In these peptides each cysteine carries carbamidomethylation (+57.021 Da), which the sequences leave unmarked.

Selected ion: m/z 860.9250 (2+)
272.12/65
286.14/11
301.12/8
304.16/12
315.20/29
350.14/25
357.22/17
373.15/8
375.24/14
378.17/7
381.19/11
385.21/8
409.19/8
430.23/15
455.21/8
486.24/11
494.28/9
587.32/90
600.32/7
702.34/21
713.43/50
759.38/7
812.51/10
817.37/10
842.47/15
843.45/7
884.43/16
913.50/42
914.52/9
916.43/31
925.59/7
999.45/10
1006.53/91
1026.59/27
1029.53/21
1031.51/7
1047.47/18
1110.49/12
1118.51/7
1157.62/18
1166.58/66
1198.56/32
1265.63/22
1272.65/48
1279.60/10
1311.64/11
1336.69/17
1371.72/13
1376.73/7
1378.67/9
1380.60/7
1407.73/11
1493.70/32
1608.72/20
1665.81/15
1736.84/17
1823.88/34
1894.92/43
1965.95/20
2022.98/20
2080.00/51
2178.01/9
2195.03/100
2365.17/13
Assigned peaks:
y3 +PAK 315.20
y4 +D 430.23
y8 842.47
y9 +A 913.50
y10 +I 1026.59
y11 +M 1157.62
y12 +D 1272.65
y13 +V 1371.72
b3 +GEY 350.14
y14-NH3++ 759.38
int YVD 378.17
Interpretation: GEYVDMIAEGIIDPAK
P(correct): 0.99
Calculated mass: 1719.8389 Da; Precursor error: -2.0 ppm; Cleavages seen: 8 of 15; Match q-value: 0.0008

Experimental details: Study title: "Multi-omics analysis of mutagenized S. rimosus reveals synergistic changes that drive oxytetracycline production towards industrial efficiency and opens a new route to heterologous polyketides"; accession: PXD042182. The sample was prepared from Streptomyces rimosus subsp. rimosus. Protein cleavage by trypsin. Data acquired on Q Exactive HF. Processing: isotope clusters collapsed and converted to charge 1; other peaks left as measured.